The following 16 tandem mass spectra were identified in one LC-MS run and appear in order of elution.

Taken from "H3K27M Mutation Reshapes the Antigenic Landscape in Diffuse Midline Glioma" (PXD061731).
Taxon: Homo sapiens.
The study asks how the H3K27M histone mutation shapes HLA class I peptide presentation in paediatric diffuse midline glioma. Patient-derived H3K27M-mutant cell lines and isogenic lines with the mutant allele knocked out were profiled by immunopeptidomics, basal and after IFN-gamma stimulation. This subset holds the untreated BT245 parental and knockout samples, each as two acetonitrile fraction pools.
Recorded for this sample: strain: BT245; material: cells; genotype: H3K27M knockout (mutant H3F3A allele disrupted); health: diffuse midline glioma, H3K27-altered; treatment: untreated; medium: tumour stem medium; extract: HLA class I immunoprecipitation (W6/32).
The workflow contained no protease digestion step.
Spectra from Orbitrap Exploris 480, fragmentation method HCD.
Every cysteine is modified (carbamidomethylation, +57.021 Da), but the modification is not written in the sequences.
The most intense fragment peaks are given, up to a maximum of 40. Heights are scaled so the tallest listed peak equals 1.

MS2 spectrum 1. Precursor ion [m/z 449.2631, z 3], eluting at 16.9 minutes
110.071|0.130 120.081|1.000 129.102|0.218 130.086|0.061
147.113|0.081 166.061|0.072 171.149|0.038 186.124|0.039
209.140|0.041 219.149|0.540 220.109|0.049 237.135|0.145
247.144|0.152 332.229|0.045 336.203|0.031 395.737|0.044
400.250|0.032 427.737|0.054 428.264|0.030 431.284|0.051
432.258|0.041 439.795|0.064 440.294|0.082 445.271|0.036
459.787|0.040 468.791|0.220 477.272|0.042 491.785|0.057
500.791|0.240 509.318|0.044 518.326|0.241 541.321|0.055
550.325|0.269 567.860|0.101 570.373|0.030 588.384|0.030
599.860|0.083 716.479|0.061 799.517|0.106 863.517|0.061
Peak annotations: 147.113 = y1 +K, 332.229 = y3 +GK, 588.384 = y5 +QK, 716.479 = y6 +K, 863.517 = y7 +M[Oxidation], 432.258 = y7++, 500.791 = y8++ +H, 550.325 = y9++ +V, 599.860 = y10++ +V, 247.144 = b2 +FV, 129.102 = y1-H2O, 130.086 = y1-NH3, 799.517 = y7-CH4SO, 468.791 = y8-CH4SO++, 518.326 = y9-CH4SO++, 567.860 = y10-CH4SO++, 219.149 = a2, 186.124 = internal KG, 209.140 = internal VH-CO, 237.135 = internal VH, 336.203 = internal VVH, 110.071 = imm H, 120.081 = imm F
Matches:
1. FVVHM[Oxidation]KQKGKK: secure, 99%
Mods: oxidation on M5
Chemical formula: C61H104N18O14S
Measured neutral mass: 1344.767 Da

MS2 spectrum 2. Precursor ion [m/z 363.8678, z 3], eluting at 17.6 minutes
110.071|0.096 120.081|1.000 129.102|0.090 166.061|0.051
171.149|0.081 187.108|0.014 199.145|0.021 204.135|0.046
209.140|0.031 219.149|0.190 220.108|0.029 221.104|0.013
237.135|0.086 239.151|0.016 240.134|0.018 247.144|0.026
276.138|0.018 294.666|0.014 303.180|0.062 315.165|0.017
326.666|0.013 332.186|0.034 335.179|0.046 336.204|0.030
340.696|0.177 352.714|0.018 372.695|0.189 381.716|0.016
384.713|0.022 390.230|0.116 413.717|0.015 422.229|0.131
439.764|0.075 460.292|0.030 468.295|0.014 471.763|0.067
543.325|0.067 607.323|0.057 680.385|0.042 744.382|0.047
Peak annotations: 204.135 = y2 +KG, 460.292 = y4 +KQ, 607.323 = y5 +M[Oxidation], 744.382 = y6 +H, 372.695 = y6++, 422.229 = y7++ +V, 471.763 = y8++ +V, 247.144 = b2 +FV, 187.108 = y2-NH3, 315.165 = y3-NH3, 543.325 = y5-CH4SO, 680.385 = y6-CH4SO, 340.696 = y6-CH4SO++, 390.230 = y7-CH4SO++, 413.717 = y7-NH3++, 439.764 = y8-CH4SO++, 219.149 = a2, 171.149 = internal VV-CO, 199.145 = internal VV, 209.140 = internal VH-CO, 237.135 = internal VH, 276.138 = internal M[Oxidation]K, 336.204 = internal VVH, 110.071 = imm H, 120.081 = imm F
Matches:
1. FVVHM[Oxidation]KQKG: secure, 99%
Mods: oxidation on M5
Chemical formula: C49H80N14O12S
Measured neutral mass: 1088.582 Da

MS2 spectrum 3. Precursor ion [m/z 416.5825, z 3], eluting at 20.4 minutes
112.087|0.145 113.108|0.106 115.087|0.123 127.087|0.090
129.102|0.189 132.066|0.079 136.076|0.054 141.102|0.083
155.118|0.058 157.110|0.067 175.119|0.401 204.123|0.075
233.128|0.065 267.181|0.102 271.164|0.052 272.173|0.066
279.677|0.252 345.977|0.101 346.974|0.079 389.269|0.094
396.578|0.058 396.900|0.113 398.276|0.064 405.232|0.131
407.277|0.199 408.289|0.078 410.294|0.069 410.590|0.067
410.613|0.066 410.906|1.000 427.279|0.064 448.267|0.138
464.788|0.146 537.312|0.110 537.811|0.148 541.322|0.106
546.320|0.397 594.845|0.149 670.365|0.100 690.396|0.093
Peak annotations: 175.119 = y1 +R, 279.677 = y4++ +NIR, 464.788 = y7++ +KIE, 546.320 = y8++ +Y, 448.267 = b3 +RYK, 690.396 = b5 +IE, 537.312 = b8++ +NIR, 157.110 = y1-H2O, 427.279 = y3-NH3, 541.322 = y4-NH3, 271.164 = y4-NH3++, 670.365 = y5-NH3, 537.811 = y8-NH3++, 272.173 = b4-H2O++, 410.906 = prec-NH3+++, 112.087 = imm R-NH3, 136.076 = imm Y
Matches:
1. RYKIENIRR: secure, 99%
Mods: none
Chemical formula: C54H94N20O14
Measured neutral mass: 1246.726 Da

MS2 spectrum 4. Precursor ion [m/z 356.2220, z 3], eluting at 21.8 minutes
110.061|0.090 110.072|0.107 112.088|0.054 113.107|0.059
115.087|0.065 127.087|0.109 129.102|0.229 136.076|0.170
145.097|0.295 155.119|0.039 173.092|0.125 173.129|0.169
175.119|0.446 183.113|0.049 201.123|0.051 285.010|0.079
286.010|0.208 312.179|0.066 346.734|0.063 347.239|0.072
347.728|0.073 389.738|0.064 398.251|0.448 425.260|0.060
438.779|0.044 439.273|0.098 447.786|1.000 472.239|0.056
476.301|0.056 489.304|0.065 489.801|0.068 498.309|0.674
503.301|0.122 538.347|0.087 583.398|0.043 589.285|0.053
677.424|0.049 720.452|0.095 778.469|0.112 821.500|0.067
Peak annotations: 175.119 = y1 +R, 312.179 = y2 +H, 425.260 = y3 +I, 538.347 = y4 +I, 347.728 = y5++ +R, 398.251 = y6++ +T, 447.786 = y7++ +V, 498.309 = y8++ +T, 173.092 = b2 +AT, 677.424 = y5-NH3, 778.469 = y6-NH3, 389.738 = y6-NH3++, 438.779 = y7-H2O++, 439.273 = y7-NH3++, 489.304 = y8-H2O++, 489.801 = y8-NH3++, 145.097 = a2, 173.129 = internal TV-CO, 183.113 = internal TV-H2O, 201.123 = internal TV, 110.072 = imm H, 112.088 = imm R-NH3
Matches:
1. ATVTRIIHR: secure, 99%
Mods: none
Chemical formula: C46H83N17O12
Measured neutral mass: 1065.644 Da

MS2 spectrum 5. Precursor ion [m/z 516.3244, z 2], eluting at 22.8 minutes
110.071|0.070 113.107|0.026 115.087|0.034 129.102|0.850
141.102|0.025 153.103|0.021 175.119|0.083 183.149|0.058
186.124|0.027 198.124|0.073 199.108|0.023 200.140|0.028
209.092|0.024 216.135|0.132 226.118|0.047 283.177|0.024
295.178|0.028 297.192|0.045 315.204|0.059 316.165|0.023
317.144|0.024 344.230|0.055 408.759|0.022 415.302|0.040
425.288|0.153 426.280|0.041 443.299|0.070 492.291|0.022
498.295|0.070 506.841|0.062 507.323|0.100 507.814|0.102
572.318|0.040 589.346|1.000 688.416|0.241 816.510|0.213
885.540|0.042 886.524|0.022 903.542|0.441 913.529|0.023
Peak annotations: 175.119 = y1 +R, 492.291 = y4 +AFV, 589.346 = y5 +P, 295.178 = y5++, 688.416 = y6 +V, 816.510 = y7 +K, 408.759 = y7++, 903.542 = y8 +S, 216.135 = b2 +KS, 344.230 = b3 +K, 443.299 = b4 +V, 572.318 = y5-NH3, 885.540 = y8-H2O, 886.524 = y8-NH3, 198.124 = b2-H2O, 199.108 = b2-NH3, 425.288 = b4-H2O, 297.192 = b6-H2O++, 415.302 = a4, 507.323 = prec-H2O++, 507.814 = prec-NH3++, 315.204 = internal SKV, 316.165 = internal PAF
Matches:
1. KSKVPAFVR: secure, 99%
Mods: none
Chemical formula: C48H82N14O11
Measured neutral mass: 1030.634 Da

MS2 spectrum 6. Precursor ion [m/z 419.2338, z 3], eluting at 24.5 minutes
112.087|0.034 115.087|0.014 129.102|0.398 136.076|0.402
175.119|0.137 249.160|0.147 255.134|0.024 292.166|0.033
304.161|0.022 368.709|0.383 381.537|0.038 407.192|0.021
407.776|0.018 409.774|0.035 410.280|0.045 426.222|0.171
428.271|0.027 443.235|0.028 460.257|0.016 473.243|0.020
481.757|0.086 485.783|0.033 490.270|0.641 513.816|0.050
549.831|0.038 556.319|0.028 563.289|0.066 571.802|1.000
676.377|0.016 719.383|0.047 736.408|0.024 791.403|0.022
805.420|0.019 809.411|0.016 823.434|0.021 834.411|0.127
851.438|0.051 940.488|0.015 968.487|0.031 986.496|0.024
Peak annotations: 175.119 = y1 +R, 304.161 = y2 +E, 736.408 = y5 +YIR, 368.709 = y5++, 851.438 = y6 +D, 426.222 = y6++, 490.270 = y7++ +K, 571.802 = y8++ +Y, 381.537 = y8+++, 443.235 = y3-NH3, 556.319 = y4-NH3, 719.383 = y5-NH3, 834.411 = y6-NH3, 481.757 = y7-NH3++, 563.289 = y8-NH3++, 249.160 = a2, 292.166 = internal YK, 407.192 = internal YKD, 112.087 = imm R-NH3, 136.076 = imm Y
Matches:
1. IYKDYIRER: secure, 99%
Mods: none
Chemical formula: C57H90N16O16
Measured neutral mass: 1254.680 Da

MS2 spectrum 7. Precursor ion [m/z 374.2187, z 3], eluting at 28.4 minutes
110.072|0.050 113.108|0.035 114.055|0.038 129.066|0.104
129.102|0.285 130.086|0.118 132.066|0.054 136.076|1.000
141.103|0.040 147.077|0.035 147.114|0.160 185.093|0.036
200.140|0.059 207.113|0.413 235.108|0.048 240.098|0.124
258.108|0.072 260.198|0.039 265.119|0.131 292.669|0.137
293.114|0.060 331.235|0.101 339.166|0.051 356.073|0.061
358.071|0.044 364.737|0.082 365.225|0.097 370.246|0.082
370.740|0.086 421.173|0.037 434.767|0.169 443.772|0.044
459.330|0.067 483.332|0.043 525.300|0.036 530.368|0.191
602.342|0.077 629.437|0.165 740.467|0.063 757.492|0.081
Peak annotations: 147.114 = y1 +K, 260.198 = y2 +L, 331.235 = y3 +A, 459.330 = y4 +K, 530.368 = y5 +A, 629.437 = y6 +V, 757.492 = y7 +Q, 443.772 = y8++ +E, 525.300 = y9++ +Y, 235.108 = b2 +AY, 129.102 = y1-H2O, 130.086 = y1-NH3, 740.467 = y7-NH3, 370.740 = y7-NH3++, 434.767 = y8-H2O++, 207.113 = a2, 200.140 = internal AK, 240.098 = internal EQ-H2O, 258.108 = internal EQ, 265.119 = internal YE-CO, 293.114 = internal YE, 370.246 = internal VAKA, 421.173 = internal YEQ, 136.076 = imm Y
Matches:
1. AYEQVAKALK: secure, 99%
Mods: none
Chemical formula: C51H85N13O15
Measured neutral mass: 1119.634 Da

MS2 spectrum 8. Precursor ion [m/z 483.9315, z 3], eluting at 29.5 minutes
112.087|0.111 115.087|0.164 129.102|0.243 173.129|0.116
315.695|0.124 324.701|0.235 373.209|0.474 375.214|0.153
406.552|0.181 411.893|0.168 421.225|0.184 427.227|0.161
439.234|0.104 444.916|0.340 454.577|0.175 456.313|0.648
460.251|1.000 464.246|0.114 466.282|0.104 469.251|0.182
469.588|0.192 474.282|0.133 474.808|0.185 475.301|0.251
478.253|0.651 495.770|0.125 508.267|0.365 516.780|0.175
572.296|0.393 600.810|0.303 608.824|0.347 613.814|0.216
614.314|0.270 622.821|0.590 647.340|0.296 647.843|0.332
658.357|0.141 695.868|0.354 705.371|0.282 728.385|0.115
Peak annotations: 705.371 = y6, 647.340 = y11++, 375.214 = b3 +RFA, 474.282 = b4 +V, 315.695 = b5++ +R, 373.209 = b6++ +D, 516.780 = b8++ +MR, 728.385 = b6-NH3, 508.267 = b8-NH3++, 572.296 = b9-NH3++, 622.821 = b10-NH3++, 478.253 = prec-NH3+++, 112.087 = imm R-NH3, 647.843 = y11++ isotope
Matches:
1. RFAVRDMRQTVA: secure, 99%
Mods: none
Chemical formula: C61H104N22O17S
Measured neutral mass: 1448.773 Da

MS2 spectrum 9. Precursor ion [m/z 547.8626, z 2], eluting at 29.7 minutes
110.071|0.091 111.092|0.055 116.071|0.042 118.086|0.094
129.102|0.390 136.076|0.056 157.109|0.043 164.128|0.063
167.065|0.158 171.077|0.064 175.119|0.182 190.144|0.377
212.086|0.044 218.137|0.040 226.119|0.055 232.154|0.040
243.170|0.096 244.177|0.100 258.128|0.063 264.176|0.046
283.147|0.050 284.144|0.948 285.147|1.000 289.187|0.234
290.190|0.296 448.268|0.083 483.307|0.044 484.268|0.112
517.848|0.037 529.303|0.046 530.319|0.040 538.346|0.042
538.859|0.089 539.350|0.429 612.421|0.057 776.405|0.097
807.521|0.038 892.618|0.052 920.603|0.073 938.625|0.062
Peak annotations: 175.119 = y1 +R, 612.421 = y5, 938.625 = y8 +VNI, 483.307 = b4, 807.521 = b7 +PKV, 920.603 = b8 +L, 157.109 = y1-H2O, 538.859 = prec-H2O++, 539.350 = prec-NH3++
Matches:
1. RVNIPKVLR: secure, 98%
Mods: none
Chemical formula: C49H91N17O11
Measured neutral mass: 1093.711 Da

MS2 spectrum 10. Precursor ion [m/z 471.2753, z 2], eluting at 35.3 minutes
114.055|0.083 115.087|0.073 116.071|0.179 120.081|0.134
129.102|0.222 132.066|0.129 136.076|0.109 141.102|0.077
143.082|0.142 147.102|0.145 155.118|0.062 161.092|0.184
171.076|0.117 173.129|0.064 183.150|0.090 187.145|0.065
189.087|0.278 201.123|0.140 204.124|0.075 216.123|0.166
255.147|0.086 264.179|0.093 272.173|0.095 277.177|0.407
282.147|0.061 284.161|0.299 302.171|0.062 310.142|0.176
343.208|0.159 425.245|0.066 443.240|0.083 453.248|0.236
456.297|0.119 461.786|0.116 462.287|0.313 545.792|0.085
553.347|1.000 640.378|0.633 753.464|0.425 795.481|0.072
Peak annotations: 272.173 = y2 +PR, 343.208 = y3 +A, 456.297 = y4 +I, 553.347 = y5 +P, 277.177 = y5++, 640.378 = y6 +S, 753.464 = y7 +L, 189.087 = b2 +ST, 302.171 = b3 +L, 255.147 = y2-NH3, 171.076 = b2-H2O, 284.161 = b3-H2O, 161.092 = a2, 173.129 = internal LS-CO, 201.123 = internal LS
Matches:
1. STLSPIAPR: secure, 99%
Mods: none
Chemical formula: C41H72N12O13
Measured neutral mass: 940.536 Da

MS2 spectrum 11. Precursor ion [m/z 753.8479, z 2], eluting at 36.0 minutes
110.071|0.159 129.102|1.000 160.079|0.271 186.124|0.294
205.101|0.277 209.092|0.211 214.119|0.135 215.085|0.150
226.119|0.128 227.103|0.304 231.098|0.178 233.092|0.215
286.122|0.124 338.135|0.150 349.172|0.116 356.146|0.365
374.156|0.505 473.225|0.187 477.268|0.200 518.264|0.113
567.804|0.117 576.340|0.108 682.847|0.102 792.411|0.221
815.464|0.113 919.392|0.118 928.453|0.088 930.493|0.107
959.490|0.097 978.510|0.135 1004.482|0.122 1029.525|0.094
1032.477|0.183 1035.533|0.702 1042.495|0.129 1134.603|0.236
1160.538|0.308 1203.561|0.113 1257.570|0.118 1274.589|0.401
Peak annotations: 959.490 = y8, 1203.561 = y10 +DE, 233.092 = b2 +MT, 919.392 = b8, 1032.477 = b9 +L, 1160.538 = b10 +Q, 1274.589 = b11 +N, 215.085 = b2-H2O, 286.122 = b3-H2O, 205.101 = a2, 1004.482 = a9
Matches:
1. MTADETRNLQNVD: secure, 99%
Mods: none
Chemical formula: C59H99N19O25S
Measured neutral mass: 1505.681 Da

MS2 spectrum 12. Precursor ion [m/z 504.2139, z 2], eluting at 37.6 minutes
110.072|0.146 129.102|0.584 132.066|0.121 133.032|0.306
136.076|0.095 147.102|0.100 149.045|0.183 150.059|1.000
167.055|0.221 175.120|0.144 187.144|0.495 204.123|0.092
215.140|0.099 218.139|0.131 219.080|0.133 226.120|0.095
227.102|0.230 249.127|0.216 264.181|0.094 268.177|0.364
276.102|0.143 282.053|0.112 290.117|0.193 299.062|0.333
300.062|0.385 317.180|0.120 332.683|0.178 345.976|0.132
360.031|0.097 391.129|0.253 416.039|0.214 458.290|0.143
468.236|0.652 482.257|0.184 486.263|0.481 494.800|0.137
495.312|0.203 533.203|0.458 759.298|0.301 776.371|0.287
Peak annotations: 150.059 = y1 +M, 249.127 = y2 +V, 290.117 = b3 +AAM[Oxidation], 533.203 = b5 +QD, 759.298 = b7 +PE, 226.120 = b3-CH4SO, 391.129 = internal M[Oxidation]QD
Matches:
1. AAM[Oxidation]QDPEVM: secure, 99%
Mods: oxidation on M3
Chemical formula: C40H66N10O16S2
Measured neutral mass: 1006.413 Da

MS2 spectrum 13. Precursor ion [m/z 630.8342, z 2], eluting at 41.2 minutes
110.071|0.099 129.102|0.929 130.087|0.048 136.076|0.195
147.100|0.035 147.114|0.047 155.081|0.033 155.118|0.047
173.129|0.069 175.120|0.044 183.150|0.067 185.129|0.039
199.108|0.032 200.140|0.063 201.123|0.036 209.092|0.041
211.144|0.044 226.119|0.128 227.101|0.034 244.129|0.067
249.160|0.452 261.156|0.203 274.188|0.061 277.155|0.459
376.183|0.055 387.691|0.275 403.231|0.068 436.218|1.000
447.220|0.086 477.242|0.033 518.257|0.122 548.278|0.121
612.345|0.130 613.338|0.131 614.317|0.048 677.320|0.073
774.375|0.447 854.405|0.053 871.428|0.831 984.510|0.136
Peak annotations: 175.120 = y1 +R, 477.242 = y4 +SSQ, 548.278 = y5 +A, 677.320 = y6 +E, 774.375 = y7 +P, 387.691 = y7++, 871.428 = y8 +P, 436.218 = y8++, 984.510 = y9 +L, 277.155 = b2 +IY, 854.405 = y8-NH3, 249.160 = a2, 183.150 = internal LP-CO, 199.108 = internal PE-CO, 209.092 = internal PE-H2O, 211.144 = internal LP, 227.101 = internal PE, 136.076 = imm Y
Matches:
1. IYLPPEASSQR: secure, 99%
Mods: none
Chemical formula: C56H89N15O18
Measured neutral mass: 1259.654 Da

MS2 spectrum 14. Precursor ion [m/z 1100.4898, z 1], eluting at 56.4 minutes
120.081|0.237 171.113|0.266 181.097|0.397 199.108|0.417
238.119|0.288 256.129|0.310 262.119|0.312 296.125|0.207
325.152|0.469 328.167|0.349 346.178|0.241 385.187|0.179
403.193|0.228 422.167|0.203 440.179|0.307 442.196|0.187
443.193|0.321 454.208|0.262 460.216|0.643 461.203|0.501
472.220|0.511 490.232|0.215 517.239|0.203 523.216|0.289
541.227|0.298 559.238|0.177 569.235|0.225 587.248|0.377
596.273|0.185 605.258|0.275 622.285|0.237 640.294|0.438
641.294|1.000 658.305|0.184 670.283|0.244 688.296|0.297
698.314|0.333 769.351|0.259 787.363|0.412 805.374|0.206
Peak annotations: 296.125 = y2 +NY, 443.193 = y3 +F, 641.294 = y5 +PT, 698.314 = y6 +G, 658.305 = b7, 805.374 = b8 +F, 442.196 = b5-H2O, 640.294 = b7-H2O, 787.363 = b8-H2O, 238.119 = internal GPT-H2O, 256.129 = internal GPT, 328.167 = internal PTF-H2O, 346.178 = internal PTF, 120.081 = imm F
Matches:
1. VTDSGPTFNY: probable, 90%
Mods: none
Chemical formula: C49H69N11O18
Measured neutral mass: 1099.483 Da

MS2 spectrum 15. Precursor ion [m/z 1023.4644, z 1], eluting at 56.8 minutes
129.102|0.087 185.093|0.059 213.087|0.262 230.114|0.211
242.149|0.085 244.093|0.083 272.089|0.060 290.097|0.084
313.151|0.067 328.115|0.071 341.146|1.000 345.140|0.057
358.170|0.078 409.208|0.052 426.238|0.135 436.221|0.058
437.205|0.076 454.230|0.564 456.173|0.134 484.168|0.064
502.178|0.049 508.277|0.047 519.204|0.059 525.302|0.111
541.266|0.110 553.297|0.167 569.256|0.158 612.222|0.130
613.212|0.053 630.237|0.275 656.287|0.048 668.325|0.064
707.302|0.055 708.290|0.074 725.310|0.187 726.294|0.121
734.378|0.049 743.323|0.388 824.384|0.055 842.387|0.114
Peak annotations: 734.378 = y6, 290.097 = b3 +SSD, 502.178 = b5 +PD, 630.237 = b6 +Q, 743.323 = b7 +L, 842.387 = b8 +V, 484.168 = b5-H2O, 612.222 = b6-H2O, 613.212 = b6-NH3, 725.310 = b7-H2O, 726.294 = b7-NH3, 824.384 = b8-H2O, 328.115 = internal DPD, 341.146 = internal PDQ, 454.230 = internal PDQL, 456.173 = internal DPDQ, 553.297 = internal PDQLV
Matches:
1. SSDPDQLVY: secure, 99%
Mods: none
Chemical formula: C44H66N10O18
Measured neutral mass: 1022.457 Da

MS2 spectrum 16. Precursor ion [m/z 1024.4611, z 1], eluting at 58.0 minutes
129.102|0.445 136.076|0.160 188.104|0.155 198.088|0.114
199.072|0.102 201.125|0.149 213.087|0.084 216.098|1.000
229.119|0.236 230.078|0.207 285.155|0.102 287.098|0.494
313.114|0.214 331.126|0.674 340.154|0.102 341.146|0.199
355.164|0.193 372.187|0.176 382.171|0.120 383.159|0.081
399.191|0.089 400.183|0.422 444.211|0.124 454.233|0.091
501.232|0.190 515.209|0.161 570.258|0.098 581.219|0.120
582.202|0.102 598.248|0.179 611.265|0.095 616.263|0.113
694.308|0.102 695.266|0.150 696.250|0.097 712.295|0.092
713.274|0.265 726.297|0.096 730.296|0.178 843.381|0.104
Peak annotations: 216.098 = b2 +NT, 331.126 = b3 +D, 444.211 = b4 +L, 501.232 = b5 +G, 730.296 = b7 +ND, 843.381 = b8 +L, 598.248 = b6-NH3, 712.295 = b7-H2O, 713.274 = b7-NH3, 188.104 = a2, 285.155 = internal LGN, 287.098 = internal GND, 400.183 = internal DLGN, 136.076 = imm Y
Matches:
1. NTDLGNDLY: secure, 99%
Mods: none
Chemical formula: C43H65N11O18
Measured neutral mass: 1023.454 Da